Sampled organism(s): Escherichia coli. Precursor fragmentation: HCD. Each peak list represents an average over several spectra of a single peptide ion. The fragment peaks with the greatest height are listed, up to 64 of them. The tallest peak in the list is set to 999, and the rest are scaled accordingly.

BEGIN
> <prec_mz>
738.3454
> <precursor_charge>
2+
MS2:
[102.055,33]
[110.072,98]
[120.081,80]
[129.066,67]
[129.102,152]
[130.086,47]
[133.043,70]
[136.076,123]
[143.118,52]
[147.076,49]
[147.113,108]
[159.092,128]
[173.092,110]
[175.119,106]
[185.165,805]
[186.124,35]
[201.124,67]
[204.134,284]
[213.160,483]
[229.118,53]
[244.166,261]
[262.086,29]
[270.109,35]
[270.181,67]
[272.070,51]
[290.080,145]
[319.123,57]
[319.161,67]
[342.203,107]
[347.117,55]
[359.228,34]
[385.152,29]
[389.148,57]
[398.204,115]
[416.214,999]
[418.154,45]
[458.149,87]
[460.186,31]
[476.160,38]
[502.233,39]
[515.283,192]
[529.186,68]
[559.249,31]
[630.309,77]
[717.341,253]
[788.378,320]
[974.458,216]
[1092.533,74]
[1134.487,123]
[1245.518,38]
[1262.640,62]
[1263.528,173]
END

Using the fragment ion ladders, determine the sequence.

Precursor m/z 738.3454, charge 2+, neutral mass 1474.676 Da.

y series, reading in from the C-terminus, initial value water plus a proton (19.018):
y1 147.113: +128.095 = K
y2 204.134: +57.021 = G
y3 319.161: +115.027 = D
y4 416.214: +97.053 = P
y5 515.283: +99.069 = V
y6 630.309: +115.026 = D
y7 717.341: +87.032 = S
y8 788.378: +71.037 = A
y9 974.458: +186.080 = W
y 1134.487: +160.029 = tentatively C + G, order unknown
y 1263.528: +129.041 = E
Delta mass, final y ion to intact peptide (MH+): 212.16 = tentatively L/I + V, order unknown

b series (read from the N-terminus; start 1.007, a proton):
b2 213.160: +212.153 = tentatively L/I + V, order unknown
b3 342.203: +129.043 = E
b 502.233: +160.030 = tentatively C + G, order unknown

These singly charged ions give only part of the sequence: <212.153>E<160.030>WASDVPDGK.

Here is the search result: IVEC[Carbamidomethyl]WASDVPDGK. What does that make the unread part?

212.153 Da is IV, whose residues add up to 212.152.
160.030 Da is C[Carbamidomethyl], whose residues add up to 160.031.
The peptide's calculated mass is 1474.676 Da.

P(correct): 99%
Peaks accounted for: 102.055 immonium E; 129.102 y(1)-H2O+; 130.086 y(1)-NH3+; 133.043 immonium C(cam); 147.113 y(1)+; 159.092 immonium W; 185.165 a(2)+; 186.124 y(2)-H2O+; 201.124 int VE-CO; 204.134 y(2)+; 213.160 b(2)+; 229.118 int VE; 262.086 int EC[Carbamidomethyl]-CO; 270.109 int PDG; 272.070 int EC[Carbamidomethyl]-H2O; 290.080 int EC[Carbamidomethyl]; 319.123 int C[Carbamidomethyl]W-CO; 319.161 y(3)+; 342.203 b(3)+; 347.117 int C[Carbamidomethyl]W; 389.148 int VEC[Carbamidomethyl]; 398.204 y(4)-H2O+; 416.214 y(4)+; 418.154 int C[Carbamidomethyl]WA; 458.149 int EC[Carbamidomethyl]W-H2O; 460.186 int WASD; 476.160 int EC[Carbamidomethyl]W; 502.233 b(4)+; 515.283 y(5)+; 630.309 y(6)+; 717.341 y(7)+; 788.378 y(8)+; 974.458 y(9)+; 1134.487 y(10)+; 1245.518 y(11)-H2O+; 1263.528 y(11)+